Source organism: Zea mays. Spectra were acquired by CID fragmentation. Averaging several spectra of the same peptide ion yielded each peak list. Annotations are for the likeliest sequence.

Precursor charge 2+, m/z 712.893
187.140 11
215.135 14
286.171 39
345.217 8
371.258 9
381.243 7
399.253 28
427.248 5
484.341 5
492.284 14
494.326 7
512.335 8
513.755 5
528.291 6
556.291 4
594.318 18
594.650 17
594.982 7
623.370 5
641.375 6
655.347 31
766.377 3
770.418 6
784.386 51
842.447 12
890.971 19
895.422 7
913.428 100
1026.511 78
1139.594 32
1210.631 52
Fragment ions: 345.217 = y3 +GIR; 492.284 = y4 +F; 655.347 = y5 +Y; 784.386 = y6 +E; 913.428 = y7 +E; 1026.511 = y8 +L; 513.755 = y8++; 1139.594 = y9 +L; 1210.631 = y10 +A; 215.135 = b2 +TI; 286.171 = b3 +A; 399.253 = b4 +L; 512.335 = b5 +L; 641.375 = b6 +E; 770.418 = b7 +E; 766.377 = y6-H2O; 895.422 = y7-H2O; 381.243 = b4-H2O; 494.326 = b5-H2O; 623.370 = b6-H2O; 187.140 = a2; 371.258 = a4; 484.341 = a5; 427.248 = ALLE internal
Leading candidate: TIALLEEYFGIR (0.99)
Mods: none | Monoisotopic mass: 1423.7711 Da | Intensity explained: 87%